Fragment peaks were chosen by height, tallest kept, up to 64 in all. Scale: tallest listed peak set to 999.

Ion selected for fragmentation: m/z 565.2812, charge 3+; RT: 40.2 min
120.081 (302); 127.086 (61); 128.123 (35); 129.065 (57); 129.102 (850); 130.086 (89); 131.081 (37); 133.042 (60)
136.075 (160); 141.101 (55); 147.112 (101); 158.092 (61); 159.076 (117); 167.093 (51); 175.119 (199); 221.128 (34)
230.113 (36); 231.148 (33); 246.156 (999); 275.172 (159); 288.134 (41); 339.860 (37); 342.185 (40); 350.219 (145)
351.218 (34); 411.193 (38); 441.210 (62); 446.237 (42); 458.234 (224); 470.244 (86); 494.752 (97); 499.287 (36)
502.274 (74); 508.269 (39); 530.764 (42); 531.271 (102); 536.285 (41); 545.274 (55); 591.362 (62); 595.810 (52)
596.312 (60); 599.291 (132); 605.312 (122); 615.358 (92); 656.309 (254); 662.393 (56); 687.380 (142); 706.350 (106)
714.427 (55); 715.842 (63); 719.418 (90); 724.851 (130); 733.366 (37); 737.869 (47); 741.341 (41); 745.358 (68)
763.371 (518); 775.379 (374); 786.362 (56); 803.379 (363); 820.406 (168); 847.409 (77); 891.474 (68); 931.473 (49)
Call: (cam)-RQQEGFKGTFPDAR
Conf.: 0.35
Precursor neutral mass: 1692.822 Da
Peak identities:
imm. F 120.081
int GT-CO 131.081
y1-NH3 158.092
int GT 159.076
y1 175.119
y2 246.156
b2 342.185
y4-NH3 441.210
y8++ 446.237
y4 458.234
b3 470.244
b8++ 494.752
b9++ 545.274
b4 599.291
b5 656.309
y6 706.350
b12-H2O++ 715.842
b12++ 724.851
y7-H2O 745.358
y7 763.371
a6 775.379
b6 803.379
y8 891.474
b7 931.473

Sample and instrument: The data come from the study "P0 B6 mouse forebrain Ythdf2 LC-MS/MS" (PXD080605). organism=Mus musculus. The study identifies proteins that interact with the m6A reader Ythdf2 in newborn (P0) mouse forebrain, and asks how m6A loss changes these interactions. Forebrain lysates from Mettl14 Nestin-Cre conditional knockout and wild-type mice were immunoprecipitated with an anti-Ythdf2 antibody or with control IgG, and the bound proteins were analysed by LC-MS/MS. Protease for the digest: trypsin. Spectra were recorded on Q Exactive Plus using HCD fragmentation.